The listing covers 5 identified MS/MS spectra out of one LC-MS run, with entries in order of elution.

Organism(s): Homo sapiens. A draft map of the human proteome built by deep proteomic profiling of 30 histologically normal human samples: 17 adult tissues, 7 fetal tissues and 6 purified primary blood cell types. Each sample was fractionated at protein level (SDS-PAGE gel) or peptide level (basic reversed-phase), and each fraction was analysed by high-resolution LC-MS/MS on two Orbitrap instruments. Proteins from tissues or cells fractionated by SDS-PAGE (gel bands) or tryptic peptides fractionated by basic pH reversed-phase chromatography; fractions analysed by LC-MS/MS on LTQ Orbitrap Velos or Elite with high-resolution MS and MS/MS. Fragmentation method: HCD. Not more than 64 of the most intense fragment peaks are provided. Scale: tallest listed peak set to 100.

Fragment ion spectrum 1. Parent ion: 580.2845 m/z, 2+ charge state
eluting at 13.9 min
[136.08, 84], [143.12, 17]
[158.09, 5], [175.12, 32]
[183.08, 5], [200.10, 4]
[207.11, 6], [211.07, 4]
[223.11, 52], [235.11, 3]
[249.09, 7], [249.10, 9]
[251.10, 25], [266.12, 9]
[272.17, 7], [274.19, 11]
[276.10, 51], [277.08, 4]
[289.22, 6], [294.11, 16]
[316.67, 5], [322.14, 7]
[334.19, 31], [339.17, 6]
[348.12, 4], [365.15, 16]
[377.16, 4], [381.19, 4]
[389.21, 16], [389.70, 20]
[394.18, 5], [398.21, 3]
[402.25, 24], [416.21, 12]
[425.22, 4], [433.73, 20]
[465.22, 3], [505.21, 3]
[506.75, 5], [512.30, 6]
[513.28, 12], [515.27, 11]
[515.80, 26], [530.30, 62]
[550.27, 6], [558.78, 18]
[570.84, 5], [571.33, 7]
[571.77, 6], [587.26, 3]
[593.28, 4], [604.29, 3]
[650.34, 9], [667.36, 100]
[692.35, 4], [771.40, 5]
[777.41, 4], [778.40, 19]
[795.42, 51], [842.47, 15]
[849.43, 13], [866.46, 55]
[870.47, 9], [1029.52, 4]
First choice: (carb)-SYAQHQQVR
Confidence: confident
Matched intensity: 70%; Observed mass: 1158.554 Da; Order taken from the database: none
Ions assigned:
mz,ion
136.08,immonium Y
158.09,y1-17
175.12,y1
200.10,internal AQ
207.11,internal YA-28
235.11,internal YA
266.12,internal QH
274.19,y2
276.10,b2-18
294.11,b2
334.19,y5(2+)
365.15,b3
389.70,y6-17(2+)
394.18,internal QHQ
398.21,y6(2+)
402.25,y3
425.22,y7-17(2+)
433.73,y7(2+)
465.22,internal AQHQ
506.75,y8-17(2+)
512.30,y4-18
513.28,y4-17
515.27,y8(2+)
530.30,y4
571.77,prec-17(2+)
650.34,y5-17
667.36,y5
778.40,y6-17
795.42,y6
849.43,y7-17
866.46,y7
1029.52,y8

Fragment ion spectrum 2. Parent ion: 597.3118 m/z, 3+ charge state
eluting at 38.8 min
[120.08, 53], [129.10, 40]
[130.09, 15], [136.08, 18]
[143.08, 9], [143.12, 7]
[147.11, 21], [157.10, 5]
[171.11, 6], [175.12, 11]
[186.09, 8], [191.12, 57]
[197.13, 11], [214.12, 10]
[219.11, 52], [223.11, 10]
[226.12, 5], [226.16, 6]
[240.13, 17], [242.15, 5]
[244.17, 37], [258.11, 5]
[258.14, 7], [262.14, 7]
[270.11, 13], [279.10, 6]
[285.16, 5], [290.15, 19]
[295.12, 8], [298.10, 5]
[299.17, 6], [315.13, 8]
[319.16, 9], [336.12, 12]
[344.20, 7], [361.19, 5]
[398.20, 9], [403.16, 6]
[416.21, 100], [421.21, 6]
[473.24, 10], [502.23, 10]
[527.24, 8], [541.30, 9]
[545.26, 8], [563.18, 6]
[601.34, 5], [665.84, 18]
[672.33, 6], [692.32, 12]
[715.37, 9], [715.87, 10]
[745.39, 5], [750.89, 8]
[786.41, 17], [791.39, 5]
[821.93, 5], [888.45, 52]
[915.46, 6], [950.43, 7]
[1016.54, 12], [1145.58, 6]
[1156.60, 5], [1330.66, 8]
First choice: FAAAVGQEKPVFEPGDK
Confidence: confident
Matched intensity: 80%; Observed mass: 1788.914 Da; Order taken from the database: G6-Q7
Ions assigned:
mz,ion
120.08,immonium F
129.10,y1-18
130.09,y1-17
143.08,internal AA
143.12,internal AV-28
147.11,y1
157.10,internal VG
171.11,internal AV
186.09,internal GQ
191.12,a2
197.13,internal PV
214.12,internal AAA
219.11,b2
226.16,internal KP
240.13,internal EK-18
242.15,internal AAV
258.11,internal QE
258.14,internal EK
262.14,y2
270.11,internal PGD
285.16,internal VGQ
290.15,b3
299.17,internal AAVG
315.13,internal GQE
319.16,y3
344.20,internal PVF
361.19,b4
398.20,y4-18
416.21,y4
473.24,internal PVFE
527.24,y5-18
545.26,y5
665.84,y12(2+)
692.32,y6
715.37,y13(2+)
715.87,y13(2+) M+1
750.89,y14(2+)
786.41,y15(2+)
791.39,y7
821.93,y16(2+)
888.45,y8
1016.54,y9
1145.58,y10
1330.66,y12

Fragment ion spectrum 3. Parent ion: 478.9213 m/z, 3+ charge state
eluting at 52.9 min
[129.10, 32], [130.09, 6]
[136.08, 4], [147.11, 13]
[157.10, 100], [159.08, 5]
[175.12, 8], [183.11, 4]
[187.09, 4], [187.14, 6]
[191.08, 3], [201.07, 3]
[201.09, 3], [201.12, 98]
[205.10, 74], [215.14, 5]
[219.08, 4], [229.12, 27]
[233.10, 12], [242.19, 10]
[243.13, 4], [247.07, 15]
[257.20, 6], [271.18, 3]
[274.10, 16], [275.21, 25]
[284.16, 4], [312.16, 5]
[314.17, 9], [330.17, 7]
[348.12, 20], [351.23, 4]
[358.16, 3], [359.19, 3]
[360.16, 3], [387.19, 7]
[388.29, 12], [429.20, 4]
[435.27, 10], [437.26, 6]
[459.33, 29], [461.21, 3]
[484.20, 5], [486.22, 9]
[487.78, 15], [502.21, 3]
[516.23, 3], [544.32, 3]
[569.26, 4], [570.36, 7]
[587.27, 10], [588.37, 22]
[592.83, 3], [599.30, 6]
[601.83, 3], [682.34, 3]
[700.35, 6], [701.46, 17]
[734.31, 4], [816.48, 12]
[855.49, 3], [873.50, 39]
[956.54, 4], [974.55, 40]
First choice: TMDLTGDLEALKK
Confidence: confident
Matched intensity: 77%; Observed mass: 1433.742 Da; Order taken from the database: T1-M2
Ions assigned:
mz,ion
129.10,y1-18
130.09,y1-17
147.11,y1
159.08,internal TG
187.14,internal LT-28
201.09,internal EA
201.12,internal DL-28
205.10,a2
215.14,internal LT
219.08,internal MD-28
229.12,internal DL
233.10,b2
242.19,internal LK
243.13,internal LE
247.07,internal MD
257.20,y2-18
274.10,internal TGD
275.21,y2
312.16,internal DLT-18
314.17,internal LEA
330.17,internal DLT
348.12,b3
351.23,y6(2+)
358.16,internal DLE
360.16,internal MDL
387.19,internal DLTG
388.29,y3
429.20,internal DLEA
437.26,y8(2+)
459.33,y4
461.21,b4
487.78,y9(2+)
544.32,y10(2+)
570.36,y5-18
588.37,y5
592.83,y11-18(2+)
601.83,y11(2+)
701.46,y6
734.31,b7
816.48,y7
855.49,y8-18
873.50,y8
956.54,y9-18
974.55,y9

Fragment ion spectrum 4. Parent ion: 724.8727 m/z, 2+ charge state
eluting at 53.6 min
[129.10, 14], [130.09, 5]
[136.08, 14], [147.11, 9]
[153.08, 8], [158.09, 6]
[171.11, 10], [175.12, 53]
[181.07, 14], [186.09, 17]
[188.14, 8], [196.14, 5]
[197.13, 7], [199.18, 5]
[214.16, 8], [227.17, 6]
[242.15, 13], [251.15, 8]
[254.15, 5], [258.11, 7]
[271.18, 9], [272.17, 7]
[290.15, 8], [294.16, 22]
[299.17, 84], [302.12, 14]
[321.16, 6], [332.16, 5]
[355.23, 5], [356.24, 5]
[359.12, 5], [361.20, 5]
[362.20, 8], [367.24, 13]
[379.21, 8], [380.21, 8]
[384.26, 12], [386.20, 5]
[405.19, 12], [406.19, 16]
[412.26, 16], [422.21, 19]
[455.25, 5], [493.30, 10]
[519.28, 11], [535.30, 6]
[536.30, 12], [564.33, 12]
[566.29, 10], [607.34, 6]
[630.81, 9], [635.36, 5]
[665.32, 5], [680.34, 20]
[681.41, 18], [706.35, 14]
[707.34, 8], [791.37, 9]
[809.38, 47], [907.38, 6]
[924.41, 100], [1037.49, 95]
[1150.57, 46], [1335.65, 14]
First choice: LGQLIDENYLDR
Confidence: confident
Matched intensity: 64%; Observed mass: 1447.731 Da; Order taken from the database: Y9-L10
Ions assigned:
mz,ion
136.08,immonium Y
158.09,y1-17
171.11,b2
175.12,y1
186.09,internal GQ
199.18,internal LI-28
214.16,internal QL-28
227.17,internal LI
242.15,internal QL
271.18,a3
290.15,y2
299.17,b3
355.23,internal QLI
359.12,internal DEN
384.26,a4
386.20,y3-17
412.26,b4
566.29,y4
630.81,y10-18(2+)
680.34,y5
791.37,y6-18
809.38,y6
907.38,y7-17
924.41,y7
1037.49,y8
1150.57,y9
1335.65,y11

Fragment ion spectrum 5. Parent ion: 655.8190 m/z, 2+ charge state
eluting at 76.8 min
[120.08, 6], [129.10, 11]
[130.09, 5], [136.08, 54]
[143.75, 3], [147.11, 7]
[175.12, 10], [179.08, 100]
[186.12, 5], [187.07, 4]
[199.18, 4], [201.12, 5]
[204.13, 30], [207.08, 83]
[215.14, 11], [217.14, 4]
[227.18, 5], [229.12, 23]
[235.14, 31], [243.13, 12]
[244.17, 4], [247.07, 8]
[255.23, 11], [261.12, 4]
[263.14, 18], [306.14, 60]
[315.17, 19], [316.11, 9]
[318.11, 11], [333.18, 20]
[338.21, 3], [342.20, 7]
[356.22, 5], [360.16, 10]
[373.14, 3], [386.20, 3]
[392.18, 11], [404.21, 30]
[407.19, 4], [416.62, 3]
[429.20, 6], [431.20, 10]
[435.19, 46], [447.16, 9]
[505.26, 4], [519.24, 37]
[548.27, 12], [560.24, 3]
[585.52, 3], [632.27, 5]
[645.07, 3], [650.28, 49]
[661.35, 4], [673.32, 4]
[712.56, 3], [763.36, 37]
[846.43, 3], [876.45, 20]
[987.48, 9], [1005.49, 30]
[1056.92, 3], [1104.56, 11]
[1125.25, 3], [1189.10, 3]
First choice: (carb)-YVELLMDAEGK
Confidence: confident
Matched intensity: 85%; Observed mass: 1309.623 Da; Order taken from the database: none
Ions assigned:
mz,ion
129.10,y1-18
130.09,y1-17
136.08,immonium Y
147.11,y1
179.08,a1
186.12,y2-18
187.07,internal DA
199.18,internal LL-28
201.12,internal VE-28
204.13,y2
207.08,b1
215.14,internal EL-28
227.18,internal LL
229.12,internal VE
243.13,internal EL
247.07,internal MD
306.14,b2
315.17,y3-18
316.11,internal DAE
318.11,internal MDA
333.18,y3
338.21,internal ELL-18
342.20,internal VEL
356.22,internal ELL
360.16,internal LMD
373.14,internal DAEG
386.20,y4-18
404.21,y4
407.19,a3
431.20,internal LMDA
435.19,b3
447.16,internal MDAE
519.24,y5
548.27,b4
632.27,y6-18
650.28,y6
661.35,b5
763.36,y7
876.45,y8
987.48,y9-18
1005.49,y9
1104.56,y10